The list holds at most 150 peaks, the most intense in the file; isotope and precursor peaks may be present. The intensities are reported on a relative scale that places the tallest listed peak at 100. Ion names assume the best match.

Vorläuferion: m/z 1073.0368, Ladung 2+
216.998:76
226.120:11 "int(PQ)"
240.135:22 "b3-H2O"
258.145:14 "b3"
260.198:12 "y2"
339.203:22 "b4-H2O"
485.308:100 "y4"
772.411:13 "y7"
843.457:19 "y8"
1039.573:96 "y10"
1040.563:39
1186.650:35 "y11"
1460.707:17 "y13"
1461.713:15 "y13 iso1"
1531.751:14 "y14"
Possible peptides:
#1 GVTVEQANC(+57.02)FPVADTAPQIK | 90%
Formula: C93H149N25O31S
Monoisotopic mass: 2144.0572 Da
Matched intensity: 77%
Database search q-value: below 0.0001
Protein match: DUF664 domain-containing protein (IGS65_000680, A0AAX1K2N7)
Location: 24-43
Protein's organism: Streptococcus mutans
Order taken from the database: G1-T3, V4-Q6, N8-C9, P11-V12, D14-A16, P17-Q18, I19-K20

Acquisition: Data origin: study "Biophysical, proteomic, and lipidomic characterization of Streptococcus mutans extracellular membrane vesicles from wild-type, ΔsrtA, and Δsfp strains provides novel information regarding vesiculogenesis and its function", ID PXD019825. Origin (species): Streptococcus mutans serotype C. Recorded for this sample: material: cytoplasmic membrane; medium: Terleckyj defined medium; genotype: sfp deletion. Proteolysis was carried out with trypsin. Instrument used: Q Exactive HF.